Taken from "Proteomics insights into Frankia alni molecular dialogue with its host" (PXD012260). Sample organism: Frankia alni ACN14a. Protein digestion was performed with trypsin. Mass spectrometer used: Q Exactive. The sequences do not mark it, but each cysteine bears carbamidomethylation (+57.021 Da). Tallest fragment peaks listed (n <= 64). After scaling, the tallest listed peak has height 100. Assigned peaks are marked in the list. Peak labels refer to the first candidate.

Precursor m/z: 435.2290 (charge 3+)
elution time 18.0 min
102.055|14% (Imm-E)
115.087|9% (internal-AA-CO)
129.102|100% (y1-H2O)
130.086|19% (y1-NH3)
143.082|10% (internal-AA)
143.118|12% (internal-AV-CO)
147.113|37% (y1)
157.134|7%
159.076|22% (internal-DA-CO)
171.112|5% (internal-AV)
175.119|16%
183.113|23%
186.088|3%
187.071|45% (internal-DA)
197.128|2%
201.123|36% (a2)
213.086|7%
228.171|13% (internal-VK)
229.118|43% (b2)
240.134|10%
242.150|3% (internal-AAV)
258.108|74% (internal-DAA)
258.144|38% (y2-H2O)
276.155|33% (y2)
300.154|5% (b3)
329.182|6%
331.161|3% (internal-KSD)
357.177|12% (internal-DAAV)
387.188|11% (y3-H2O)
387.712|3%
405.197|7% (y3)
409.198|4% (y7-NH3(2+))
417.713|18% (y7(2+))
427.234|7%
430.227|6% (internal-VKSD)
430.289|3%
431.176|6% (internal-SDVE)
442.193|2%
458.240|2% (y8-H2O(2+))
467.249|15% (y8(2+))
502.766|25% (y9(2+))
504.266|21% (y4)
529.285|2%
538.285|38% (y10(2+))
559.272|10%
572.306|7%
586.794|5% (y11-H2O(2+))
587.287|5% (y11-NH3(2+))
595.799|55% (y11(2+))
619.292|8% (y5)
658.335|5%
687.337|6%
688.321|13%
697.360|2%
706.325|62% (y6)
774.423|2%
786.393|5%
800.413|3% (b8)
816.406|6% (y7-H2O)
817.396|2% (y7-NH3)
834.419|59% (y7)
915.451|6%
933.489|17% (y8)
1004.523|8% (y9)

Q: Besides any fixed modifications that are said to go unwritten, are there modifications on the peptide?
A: No modifications to list.

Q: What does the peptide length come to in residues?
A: 12 amino acid residues.

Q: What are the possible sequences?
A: IDAAVKSDVEEK
Probability correct: 0.99

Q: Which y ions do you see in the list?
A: y1, y2, y3, y4, y5, y6, y7, y8, y9, y10 and y11.

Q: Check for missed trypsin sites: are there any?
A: missed=1; after K6.

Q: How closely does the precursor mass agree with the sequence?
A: Referenced to the computed m/z of 435.2295, the error is -1.2 ppm.